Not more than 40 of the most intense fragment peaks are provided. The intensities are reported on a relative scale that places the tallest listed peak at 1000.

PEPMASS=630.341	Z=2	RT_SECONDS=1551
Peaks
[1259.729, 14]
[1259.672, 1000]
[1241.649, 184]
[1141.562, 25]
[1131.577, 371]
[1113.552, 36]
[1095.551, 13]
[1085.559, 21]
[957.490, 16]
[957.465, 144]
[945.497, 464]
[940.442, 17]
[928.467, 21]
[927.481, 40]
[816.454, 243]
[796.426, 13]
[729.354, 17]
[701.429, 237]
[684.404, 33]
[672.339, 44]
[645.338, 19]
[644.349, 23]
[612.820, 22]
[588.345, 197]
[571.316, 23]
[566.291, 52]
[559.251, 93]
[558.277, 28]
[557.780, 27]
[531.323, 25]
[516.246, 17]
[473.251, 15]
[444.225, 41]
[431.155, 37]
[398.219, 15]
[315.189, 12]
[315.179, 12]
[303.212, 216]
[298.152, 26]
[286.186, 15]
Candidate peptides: {"KWEDIGLDKR": "99%"}
Molecular formula: C56H90N16O17 | Matched intensity: 89% | Backbone bonds with an ion: 8 of 9 | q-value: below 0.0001 | Neutral mass: 1258.667 Da
Explained peaks: y2-17 286.186 | b2-17 298.152 | y2 303.212 | b2 315.179 | internal WED 431.155 | b3 444.225 | y8(2+) 473.251 | y4 531.323 | y9-17(2+) 557.780 | y9-17(2+) 13C 558.277 | b4 559.251 | y9(2+) 566.291 | y5-17 571.316 | y5 588.345 | b5 672.339 | y6-17 684.404 | y6 701.429 | b6 729.354 | y7 816.454 | y8-18 927.481 | y8-17 928.467 | b8-17 940.442 | y8 945.497 | b8 957.465 | b9 1085.559 | y9 1131.577 | parent 1259.672

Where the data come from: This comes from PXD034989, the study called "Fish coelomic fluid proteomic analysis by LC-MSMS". The proteins had been digested by trypsin. Acquisition was done on timsTOF Pro.